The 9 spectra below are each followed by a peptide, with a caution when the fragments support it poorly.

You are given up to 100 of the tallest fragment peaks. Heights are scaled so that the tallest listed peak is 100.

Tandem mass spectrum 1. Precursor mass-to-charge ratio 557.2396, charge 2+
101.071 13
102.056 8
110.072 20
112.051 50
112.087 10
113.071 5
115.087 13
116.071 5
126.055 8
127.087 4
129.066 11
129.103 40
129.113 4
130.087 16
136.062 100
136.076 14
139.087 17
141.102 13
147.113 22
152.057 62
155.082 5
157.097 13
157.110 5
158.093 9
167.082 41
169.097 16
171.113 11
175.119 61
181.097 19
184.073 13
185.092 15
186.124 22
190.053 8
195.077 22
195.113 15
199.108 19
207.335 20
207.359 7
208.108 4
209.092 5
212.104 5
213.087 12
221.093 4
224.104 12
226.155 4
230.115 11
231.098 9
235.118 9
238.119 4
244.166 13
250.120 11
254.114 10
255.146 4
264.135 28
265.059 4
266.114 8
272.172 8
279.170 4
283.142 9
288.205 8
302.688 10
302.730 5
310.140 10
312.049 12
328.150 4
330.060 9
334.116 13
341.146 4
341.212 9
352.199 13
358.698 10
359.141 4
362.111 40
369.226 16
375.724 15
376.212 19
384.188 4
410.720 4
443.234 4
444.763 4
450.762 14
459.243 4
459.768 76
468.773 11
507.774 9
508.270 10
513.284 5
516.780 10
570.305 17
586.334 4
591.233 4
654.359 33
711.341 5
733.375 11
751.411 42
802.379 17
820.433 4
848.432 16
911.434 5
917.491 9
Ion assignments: 175.12 -> y1 +R | 513.28 -> y5 | 570.31 -> y6 +G | 733.38 -> y7 +Y | 157.11 -> y1-H2O | 158.09 -> y1-NH3 | 802.38 -> y8-H3PO4 | 283.14 -> b3-H3PO4 | 186.12 -> a2 | 112.09 -> imm R-NH3 | 129.11 -> imm R | 136.08 -> imm Y
Leading candidate: NVS(ph)YGGPPSR [probable]
Modifications: phosphorylation on S3
Backbone bonds with an ion: 4 of 9
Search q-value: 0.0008

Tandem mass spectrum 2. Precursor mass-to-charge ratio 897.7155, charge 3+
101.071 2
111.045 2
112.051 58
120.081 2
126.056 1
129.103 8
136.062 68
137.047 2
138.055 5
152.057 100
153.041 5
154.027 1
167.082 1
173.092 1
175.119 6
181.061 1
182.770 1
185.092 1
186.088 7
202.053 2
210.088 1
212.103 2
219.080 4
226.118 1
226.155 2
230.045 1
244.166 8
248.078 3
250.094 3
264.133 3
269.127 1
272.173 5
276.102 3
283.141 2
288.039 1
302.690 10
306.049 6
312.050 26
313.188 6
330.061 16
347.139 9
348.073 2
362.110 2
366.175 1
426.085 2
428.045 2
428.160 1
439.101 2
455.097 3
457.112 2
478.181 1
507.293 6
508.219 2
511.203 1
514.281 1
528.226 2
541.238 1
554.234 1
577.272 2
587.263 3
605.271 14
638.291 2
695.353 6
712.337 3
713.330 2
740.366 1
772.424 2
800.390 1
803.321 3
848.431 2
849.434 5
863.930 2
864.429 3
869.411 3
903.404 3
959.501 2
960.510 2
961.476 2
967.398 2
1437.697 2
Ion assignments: 244.17 -> y2 +PK | 508.22 -> y4 +PS(ph) | 605.27 -> y5 +P | 967.40 -> y8 +TNM(ox) | 219.08 -> b2 +AM(ox) | 347.14 -> b3 +Q | 478.18 -> b4 +M | 803.32 -> b9 | 129.10 -> y1-H2O | 226.16 -> y2-H2O | 313.19 -> y3-H3PO4 | 507.29 -> y5-H3PO4 | 587.26 -> y5-H2O | 903.40 -> y8-CH4SO | 283.14 -> b3-CH4SO | 528.23 -> b6-CH4SO | 101.07 -> imm Q
Leading candidate: AM(ox)QMGGPGGPPGGGSGQGQVTNM(ox)PPS(ph)PK [probable]
Modifications: oxidation on M2, oxidation on M23 and phosphorylation on S26
Backbone bonds with an ion: 8 of 27
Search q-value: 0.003

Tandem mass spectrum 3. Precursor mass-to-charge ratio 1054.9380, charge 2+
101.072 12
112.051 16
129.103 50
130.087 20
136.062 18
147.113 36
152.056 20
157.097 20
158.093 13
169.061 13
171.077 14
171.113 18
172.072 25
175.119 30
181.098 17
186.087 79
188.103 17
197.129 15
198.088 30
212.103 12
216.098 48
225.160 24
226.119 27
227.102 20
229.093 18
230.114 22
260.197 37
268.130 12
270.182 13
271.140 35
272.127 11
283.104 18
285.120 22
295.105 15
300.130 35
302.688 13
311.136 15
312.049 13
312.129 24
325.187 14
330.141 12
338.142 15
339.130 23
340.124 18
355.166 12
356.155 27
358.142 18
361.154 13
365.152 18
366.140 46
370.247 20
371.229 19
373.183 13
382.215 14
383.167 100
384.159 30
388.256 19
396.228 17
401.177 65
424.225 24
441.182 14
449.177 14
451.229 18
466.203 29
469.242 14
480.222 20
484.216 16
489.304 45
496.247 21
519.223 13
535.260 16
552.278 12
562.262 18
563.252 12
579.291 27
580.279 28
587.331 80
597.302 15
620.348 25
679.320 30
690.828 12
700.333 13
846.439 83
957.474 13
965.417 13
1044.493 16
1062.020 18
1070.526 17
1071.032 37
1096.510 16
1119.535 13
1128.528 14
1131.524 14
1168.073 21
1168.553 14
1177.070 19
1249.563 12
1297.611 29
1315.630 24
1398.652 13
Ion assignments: 175.12 -> y1 +R | 480.22 -> y4 +SMS | 679.32 -> y7 +GAA | 965.42 -> y10 +NGD | 1249.56 -> y13 +NGL | 216.10 -> b2 +TN | 158.09 -> y1-NH3 | 198.09 -> b2-H2O | 285.12 -> b3-H3PO4 | 519.22 -> b5-H3PO4 | 188.10 -> a2
Leading candidate: TNS(ph)YAGSVNGLNGDGAASMSR [uncertain] / TNSYAGS(ph)VNGLNGDGAASMSR [uncertain] / T(ph)NSYAGSVNGLNGDGAASMSR [outside chance]

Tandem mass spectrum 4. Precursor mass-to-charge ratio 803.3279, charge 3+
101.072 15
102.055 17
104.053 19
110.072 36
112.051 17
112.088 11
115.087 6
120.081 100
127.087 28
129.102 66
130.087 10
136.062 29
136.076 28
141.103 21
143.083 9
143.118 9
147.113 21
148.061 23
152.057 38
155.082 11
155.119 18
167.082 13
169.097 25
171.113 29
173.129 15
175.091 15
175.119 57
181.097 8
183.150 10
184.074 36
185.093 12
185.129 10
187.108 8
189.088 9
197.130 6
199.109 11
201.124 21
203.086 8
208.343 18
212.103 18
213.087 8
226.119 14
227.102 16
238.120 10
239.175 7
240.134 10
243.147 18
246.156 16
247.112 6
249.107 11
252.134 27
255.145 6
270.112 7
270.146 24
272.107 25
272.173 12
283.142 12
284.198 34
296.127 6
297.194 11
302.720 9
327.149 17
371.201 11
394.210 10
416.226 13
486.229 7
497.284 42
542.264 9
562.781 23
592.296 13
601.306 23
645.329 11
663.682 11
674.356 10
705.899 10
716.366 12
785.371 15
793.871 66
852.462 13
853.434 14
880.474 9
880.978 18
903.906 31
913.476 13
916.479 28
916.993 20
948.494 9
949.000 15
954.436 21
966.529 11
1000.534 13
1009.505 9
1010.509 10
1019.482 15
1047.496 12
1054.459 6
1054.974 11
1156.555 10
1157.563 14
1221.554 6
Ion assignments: 175.12 -> y1 +R | 416.23 -> y4 +PSG | 645.33 -> y6 +QT | 853.43 -> y8 +AH | 562.78 -> y10^2 +RD | 793.87 -> y14^2 | 903.91 -> y16^2 +GY | 954.44 -> y17^2 +T | 203.09 -> b2 +AM | 1054.46 -> y19-H3PO4^2 | 272.11 -> b3-H3PO4 | 175.09 -> a2 | 101.07 -> imm Q | 104.05 -> imm M | 110.07 -> imm H | 112.09 -> imm R-NH3 | 136.08 -> imm Y
Leading candidate: AMS(ph)MTGYPSYDRDAHQTPSGR [probable]
Modifications: phosphorylation on S3
Backbone bonds with an ion: 9 of 20
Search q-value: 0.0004

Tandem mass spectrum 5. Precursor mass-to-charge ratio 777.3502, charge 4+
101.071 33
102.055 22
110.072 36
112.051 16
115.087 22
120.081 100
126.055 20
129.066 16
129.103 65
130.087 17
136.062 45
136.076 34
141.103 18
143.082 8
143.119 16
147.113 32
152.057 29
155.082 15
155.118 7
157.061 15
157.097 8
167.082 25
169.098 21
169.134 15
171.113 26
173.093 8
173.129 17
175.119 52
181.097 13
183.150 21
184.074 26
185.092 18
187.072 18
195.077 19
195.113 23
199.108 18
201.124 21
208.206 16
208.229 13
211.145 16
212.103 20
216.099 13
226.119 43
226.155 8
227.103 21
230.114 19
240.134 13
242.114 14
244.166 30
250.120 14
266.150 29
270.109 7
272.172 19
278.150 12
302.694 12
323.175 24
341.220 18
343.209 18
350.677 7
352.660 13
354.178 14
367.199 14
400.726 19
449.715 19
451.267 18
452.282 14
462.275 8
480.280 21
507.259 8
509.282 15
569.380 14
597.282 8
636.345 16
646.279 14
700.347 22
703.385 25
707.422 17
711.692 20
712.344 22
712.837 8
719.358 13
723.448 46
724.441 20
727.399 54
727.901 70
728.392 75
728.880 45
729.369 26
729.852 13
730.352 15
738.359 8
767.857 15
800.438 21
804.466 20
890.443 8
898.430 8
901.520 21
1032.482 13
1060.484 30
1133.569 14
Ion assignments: 175.12 -> y1 +R | 343.21 -> y3 +PA | 352.66 -> y6^2 +PPS(ph) | 898.43 -> y8 +PP | 449.72 -> y8^2 | 1060.48 -> b10 | 509.28 -> y5-H3PO4 | 703.39 -> y7-H3PO4 | 800.44 -> y8-H3PO4 | 400.73 -> y8-H3PO4^2 | 1032.48 -> a10 | 110.07 -> imm H | 120.08 -> imm F
Leading candidate: HRDSASSFTAPSPPTAAS(ph)FVNPPPPS(ph)PAR [uncertain] / HRDSASSFTAPS(ph)PPTAASFVNPPPPS(ph)PAR [uncertain]

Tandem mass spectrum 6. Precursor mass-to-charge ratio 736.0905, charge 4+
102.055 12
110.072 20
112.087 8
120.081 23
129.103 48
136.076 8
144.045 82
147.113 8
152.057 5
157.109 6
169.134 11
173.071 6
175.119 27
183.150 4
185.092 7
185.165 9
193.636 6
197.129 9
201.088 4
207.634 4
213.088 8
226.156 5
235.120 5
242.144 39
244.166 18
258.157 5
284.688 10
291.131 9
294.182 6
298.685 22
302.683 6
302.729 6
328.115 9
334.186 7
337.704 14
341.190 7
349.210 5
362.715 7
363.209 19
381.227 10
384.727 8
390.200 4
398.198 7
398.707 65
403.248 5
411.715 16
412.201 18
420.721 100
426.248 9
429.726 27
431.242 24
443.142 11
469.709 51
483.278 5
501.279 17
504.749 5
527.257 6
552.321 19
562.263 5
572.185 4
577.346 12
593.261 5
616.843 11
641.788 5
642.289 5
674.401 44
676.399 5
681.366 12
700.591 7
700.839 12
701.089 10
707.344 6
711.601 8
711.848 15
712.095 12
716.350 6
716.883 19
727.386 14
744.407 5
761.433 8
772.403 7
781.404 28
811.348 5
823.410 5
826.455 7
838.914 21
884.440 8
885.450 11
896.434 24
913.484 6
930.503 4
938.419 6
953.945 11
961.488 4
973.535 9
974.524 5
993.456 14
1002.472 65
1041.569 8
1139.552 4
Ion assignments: 175.12 -> y1 +R | 501.28 -> y5 | 744.41 -> y7 +SR | 552.32 -> y10^2 +IFV | 616.84 -> y11^2 +E | 681.37 -> y12^2 +E | 716.88 -> y13^2 +A | 781.40 -> y14^2 +E | 838.91 -> y15^2 +D | 896.43 -> y16^2 +D | 953.95 -> y17^2 +D | 1002.47 -> y18^2 +P | 157.11 -> b2^2 +RR | 207.63 -> b3^2 +T | 291.13 -> b4^2 +S(ph) | 412.20 -> b6^2 +IE | 938.42 -> b7 +D | 469.71 -> b7^2 | 727.39 -> y7-NH3 | 826.46 -> y8-NH3 | 973.54 -> y9-NH3 | 772.40 -> y14-H2O^2 | 993.46 -> y18-H2O^2 | 483.28 -> b4-H3PO4 | 242.14 -> b4-H3PO4^2 | 298.69 -> b5-H3PO4^2 | 363.21 -> b6-H3PO4^2 | 420.72 -> b7-H3PO4^2 | 641.79 -> b11-H3PO4^2 | 711.60 -> precursor-H3PO4^4 | 185.09 -> int. DP-CO | 201.09 -> int. EA | 213.09 -> int. DP | 258.16 -> int. RT | 328.12 -> int. DPD | 443.14 -> int. DPDD | 572.19 -> int. PDDDE | 102.06 -> imm E | 112.09 -> imm R-NH3 | 120.08 -> imm F | 642.29 -> b11-H3PO4^2 13C | 711.85 -> precursor-H3PO4^4 13C | 712.10 -> precursor-H3PO4^4 13C2
Leading candidate: RRTS(ph)IEDPDDDEAEEIFVSRPTGAR [probable] / RRT(ph)SIEDPDDDEAEEIFVSRPTGAR [outside chance]
Modifications: phosphorylation on S4
Backbone bonds with an ion: 16 of 24
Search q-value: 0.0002

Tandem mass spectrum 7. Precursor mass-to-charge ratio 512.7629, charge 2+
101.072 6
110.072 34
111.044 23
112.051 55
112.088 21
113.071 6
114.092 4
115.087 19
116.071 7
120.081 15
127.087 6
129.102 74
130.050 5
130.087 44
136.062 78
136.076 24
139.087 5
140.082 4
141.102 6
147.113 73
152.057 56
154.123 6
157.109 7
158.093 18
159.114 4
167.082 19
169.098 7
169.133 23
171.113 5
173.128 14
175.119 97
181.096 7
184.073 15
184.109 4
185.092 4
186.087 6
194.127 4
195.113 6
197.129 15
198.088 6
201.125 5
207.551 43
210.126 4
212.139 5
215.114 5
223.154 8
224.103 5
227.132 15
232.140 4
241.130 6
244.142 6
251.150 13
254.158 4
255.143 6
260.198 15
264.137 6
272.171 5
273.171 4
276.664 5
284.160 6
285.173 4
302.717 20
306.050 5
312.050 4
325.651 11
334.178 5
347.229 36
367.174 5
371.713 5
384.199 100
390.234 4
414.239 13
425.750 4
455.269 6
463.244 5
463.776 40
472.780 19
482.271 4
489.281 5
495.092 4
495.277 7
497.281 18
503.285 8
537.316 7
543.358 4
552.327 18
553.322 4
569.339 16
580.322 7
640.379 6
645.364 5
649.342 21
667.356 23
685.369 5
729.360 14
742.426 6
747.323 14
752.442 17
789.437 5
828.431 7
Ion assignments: 147.11 -> y1 +K | 260.20 -> y2 +L | 347.23 -> y3 +S | 543.36 -> y5 +PV | 244.14 -> b2 +RS | 129.10 -> y1-H2O | 130.09 -> y1-NH3 | 384.20 -> b4-H3PO4 | 241.13 -> b5-H3PO4^2 | 580.32 -> b6-H3PO4 | 667.36 -> b7-H3PO4 | 747.32 -> b7-H2O | 334.18 -> b7-H3PO4^2 | 273.17 -> a3 | 463.78 -> precursor-H3PO4^2 | 284.16 -> int. PVS | 112.09 -> imm R-NH3
Leading candidate: RSGT(ph)PVSLK [secure]
Modifications: phosphorylation on T4
Backbone bonds with an ion: 5 of 8
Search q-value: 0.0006

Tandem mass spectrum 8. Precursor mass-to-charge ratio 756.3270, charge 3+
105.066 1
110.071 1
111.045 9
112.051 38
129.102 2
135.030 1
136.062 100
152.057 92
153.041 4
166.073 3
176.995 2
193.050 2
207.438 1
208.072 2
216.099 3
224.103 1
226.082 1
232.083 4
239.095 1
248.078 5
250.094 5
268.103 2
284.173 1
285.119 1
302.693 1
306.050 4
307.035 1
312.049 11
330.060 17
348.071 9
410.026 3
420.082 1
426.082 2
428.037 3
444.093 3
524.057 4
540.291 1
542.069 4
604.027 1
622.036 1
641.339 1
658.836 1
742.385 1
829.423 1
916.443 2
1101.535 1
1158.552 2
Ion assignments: 284.17 -> y2 +HK | 540.29 -> y5 +GAQ | 641.34 -> y6 +T | 742.39 -> y7 +T | 829.42 -> y8 +S | 916.44 -> y9 +S | 1101.54 -> y12 +GGA | 1158.55 -> y13 +G | 216.10 -> b2 +SQ | 129.10 -> y1-H2O | 285.12 -> b3-H3PO4 | 110.07 -> imm H
Leading candidate: SQS(ph)QSGAGPSAAGGGASSTTGAQHK [uncertain] / SQSQSGAGPS(ph)AAGGGASSTTGAQHK [outside chance] / SQSQS(ph)GAGPSAAGGGASSTTGAQHK [outside chance] / S(ph)QSQSGAGPSAAGGGASSTTGAQHK [outside chance]

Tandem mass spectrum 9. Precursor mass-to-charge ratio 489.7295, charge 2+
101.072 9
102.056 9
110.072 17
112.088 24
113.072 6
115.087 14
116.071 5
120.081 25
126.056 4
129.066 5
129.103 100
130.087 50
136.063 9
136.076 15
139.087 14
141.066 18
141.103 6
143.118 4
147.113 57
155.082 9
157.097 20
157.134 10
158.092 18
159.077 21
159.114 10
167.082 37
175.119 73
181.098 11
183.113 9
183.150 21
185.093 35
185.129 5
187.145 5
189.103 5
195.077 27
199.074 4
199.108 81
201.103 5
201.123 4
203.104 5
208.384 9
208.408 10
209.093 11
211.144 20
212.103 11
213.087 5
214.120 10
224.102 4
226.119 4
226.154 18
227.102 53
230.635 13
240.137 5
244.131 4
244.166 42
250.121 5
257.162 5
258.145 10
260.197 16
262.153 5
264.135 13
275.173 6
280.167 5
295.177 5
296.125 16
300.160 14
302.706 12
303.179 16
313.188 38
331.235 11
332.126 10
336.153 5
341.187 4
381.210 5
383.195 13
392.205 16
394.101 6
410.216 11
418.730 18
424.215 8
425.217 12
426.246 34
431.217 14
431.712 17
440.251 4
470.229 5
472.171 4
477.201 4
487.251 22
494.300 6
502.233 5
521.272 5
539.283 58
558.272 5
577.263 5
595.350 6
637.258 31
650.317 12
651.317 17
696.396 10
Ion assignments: 147.11 -> y1 +K | 260.20 -> y2 +L | 331.24 -> y3 +A | 494.30 -> y4 +Y | 595.35 -> y5 +T | 696.40 -> y6 +T | 129.10 -> y1-H2O | 130.09 -> y1-NH3 | 185.09 -> b2-H3PO4 | 136.08 -> imm Y
Leading candidate: TT(ph)TTYALK [uncertain] / T(ph)TTTYALK [outside chance]

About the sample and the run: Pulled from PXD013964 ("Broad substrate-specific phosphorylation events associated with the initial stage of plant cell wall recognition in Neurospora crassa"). This sample is of Neurospora crassa origin. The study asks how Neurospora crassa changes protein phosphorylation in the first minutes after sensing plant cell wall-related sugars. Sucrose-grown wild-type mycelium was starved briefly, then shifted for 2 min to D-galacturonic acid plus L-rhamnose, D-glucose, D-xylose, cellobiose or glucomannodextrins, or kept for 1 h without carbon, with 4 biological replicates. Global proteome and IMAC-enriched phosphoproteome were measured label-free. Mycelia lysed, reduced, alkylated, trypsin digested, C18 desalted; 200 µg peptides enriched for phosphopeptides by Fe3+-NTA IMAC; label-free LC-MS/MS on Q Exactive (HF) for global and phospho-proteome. Peptides were produced with trypsin as the protease.